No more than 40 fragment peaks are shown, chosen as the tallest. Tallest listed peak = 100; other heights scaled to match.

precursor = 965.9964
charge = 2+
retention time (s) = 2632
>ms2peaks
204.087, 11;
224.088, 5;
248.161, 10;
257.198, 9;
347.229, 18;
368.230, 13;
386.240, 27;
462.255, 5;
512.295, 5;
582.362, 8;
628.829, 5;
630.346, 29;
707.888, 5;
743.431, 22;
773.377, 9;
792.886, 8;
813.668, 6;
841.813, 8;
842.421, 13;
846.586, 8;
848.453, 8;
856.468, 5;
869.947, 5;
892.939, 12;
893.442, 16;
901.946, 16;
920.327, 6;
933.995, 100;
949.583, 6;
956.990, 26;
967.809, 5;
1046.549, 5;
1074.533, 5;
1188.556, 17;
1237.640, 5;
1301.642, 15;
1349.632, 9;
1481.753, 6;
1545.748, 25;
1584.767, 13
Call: KKEPVGAM(+15.99)SEDLPADVTK
ID confidence: 0.99
Modified residues: oxidation on M8
Chemical formula: C82H139N21O30S
Theoretical neutral mass: 1929.9717 Da
Mass error: +3.4 ppm
Cleavages seen: 11 of 17
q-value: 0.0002
Order not shown by the fragments: P4-V5, G6-M8, S9-D11, P13-A14
Assigned peaks:
ion	m/z
y2	248.16
y3	347.23
y4	462.26
y6	630.35
y7	743.43
y10	1074.53
y13	1349.63
y15	1545.75
y15++	773.38
y17++	901.95
b2	257.20
b3	386.24
b5	582.36
b11	1188.56
b12	1301.64
b15	1584.77
b15++	792.89
b16++	842.42
b17++	892.94
y15-CH4SO	1481.75
y17-CH4SO++	869.95
y17-NH3++	893.44
b3-H2O	368.23
b12-CH4SO	1237.64
prec-CH4SO++	934.00
prec-H2O++	956.99

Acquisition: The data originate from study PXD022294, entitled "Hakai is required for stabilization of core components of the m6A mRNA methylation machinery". The sample was prepared from Drosophila melanogaster. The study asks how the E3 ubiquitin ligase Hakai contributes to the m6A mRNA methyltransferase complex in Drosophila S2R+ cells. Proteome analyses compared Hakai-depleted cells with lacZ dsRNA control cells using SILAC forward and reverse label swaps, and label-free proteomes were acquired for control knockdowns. Sample details: strain: S2R+; material: cells; silac mix: Hakai knockdown (heavy) vs lacZ control knockdown (light), forward. The protein sample was treated with trypsin for digestion. Note that the data were acquired on Q Exactive Plus with HCD fragmentation.